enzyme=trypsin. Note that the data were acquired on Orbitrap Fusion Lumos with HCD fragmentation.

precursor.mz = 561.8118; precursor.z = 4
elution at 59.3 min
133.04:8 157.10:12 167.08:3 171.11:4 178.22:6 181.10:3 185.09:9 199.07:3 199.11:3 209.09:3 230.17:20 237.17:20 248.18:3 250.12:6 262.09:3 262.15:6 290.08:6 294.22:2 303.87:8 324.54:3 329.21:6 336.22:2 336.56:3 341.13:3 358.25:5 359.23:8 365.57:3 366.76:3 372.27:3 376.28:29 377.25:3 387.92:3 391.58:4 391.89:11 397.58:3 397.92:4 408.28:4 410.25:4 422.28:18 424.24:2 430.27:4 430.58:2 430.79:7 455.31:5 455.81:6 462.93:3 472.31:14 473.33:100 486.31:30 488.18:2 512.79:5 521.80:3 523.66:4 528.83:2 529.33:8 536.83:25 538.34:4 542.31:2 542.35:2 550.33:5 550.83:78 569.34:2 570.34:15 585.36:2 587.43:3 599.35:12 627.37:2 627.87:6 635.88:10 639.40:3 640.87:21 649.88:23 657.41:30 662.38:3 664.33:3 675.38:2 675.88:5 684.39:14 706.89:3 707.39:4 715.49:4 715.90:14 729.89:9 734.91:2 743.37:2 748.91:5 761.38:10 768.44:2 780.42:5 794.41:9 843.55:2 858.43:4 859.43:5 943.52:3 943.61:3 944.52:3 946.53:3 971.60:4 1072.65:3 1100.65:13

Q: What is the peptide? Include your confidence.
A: (+229.16)-K(+229.16)QQQEPTC(+57.02)EPSPK(+229.16)
Certainty: 0.99
Other candidates: none in contention

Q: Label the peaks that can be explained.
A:
m/z 133.04: imm C(cam)
m/z 157.10: int PS-CO
m/z 167.08: int PS-H2O
m/z 171.11: int PT-CO
m/z 181.10: int PT-H2O
m/z 185.09: int PS
m/z 199.11: int PT
m/z 230.17: cleaved tag
m/z 237.17: y2²⁺
m/z 262.09: int TC(+57.02)
m/z 290.08: int C(+57.02)E
m/z 294.22: b1²⁺
m/z 329.21: y4²⁺
m/z 358.25: b2²⁺
m/z 376.28: y1
m/z 422.28: b3²⁺
m/z 473.33: y2
m/z 486.31: b4²⁺
m/z 488.18: int EPTC(+57.02)
m/z 542.31: b5-NH3²⁺
m/z 542.35: y3-H2O
m/z 550.83: b5²⁺
m/z 587.43: b1
m/z 599.35: b6²⁺
m/z 639.40: y4-H2O
m/z 640.87: b7-H2O²⁺
m/z 649.88: b7²⁺
m/z 657.41: y4
m/z 715.49: b2
m/z 729.89: b8²⁺
m/z 768.44: y5-H2O
m/z 794.41: b9²⁺
m/z 843.55: b3
m/z 943.61: a4
m/z 971.60: b4
m/z 1072.65: a5
m/z 1100.65: b5